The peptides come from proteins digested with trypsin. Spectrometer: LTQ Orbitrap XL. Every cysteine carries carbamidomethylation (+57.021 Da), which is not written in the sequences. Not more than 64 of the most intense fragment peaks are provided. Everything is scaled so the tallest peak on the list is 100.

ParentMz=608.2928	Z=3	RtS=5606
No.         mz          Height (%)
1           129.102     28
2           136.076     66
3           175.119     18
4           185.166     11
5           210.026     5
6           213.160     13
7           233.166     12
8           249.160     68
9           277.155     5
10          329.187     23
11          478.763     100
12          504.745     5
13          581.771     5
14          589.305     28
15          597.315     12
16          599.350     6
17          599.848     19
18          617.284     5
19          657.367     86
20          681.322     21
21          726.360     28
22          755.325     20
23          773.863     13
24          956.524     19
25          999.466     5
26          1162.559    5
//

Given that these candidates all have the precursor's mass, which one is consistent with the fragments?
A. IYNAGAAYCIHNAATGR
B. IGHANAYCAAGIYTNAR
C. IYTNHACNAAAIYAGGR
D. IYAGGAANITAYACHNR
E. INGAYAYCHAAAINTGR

Candidate A: IYNAGAAYCIHNAATGR. Matched b and y ion counts: 10 for A, 1 for B, 3 for C, 4 for D and 2 for E.

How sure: 99%
Annotation: 249.160 a2, 136.076 imm(Y), 726.360 y7, 589.305 y6, 681.322 y13 2+, 175.119 y1, 773.863 y15 2+, 581.771 y10 2+, 999.466 y9, 617.284 y11 2+, 277.155 b2, 1162.559 y10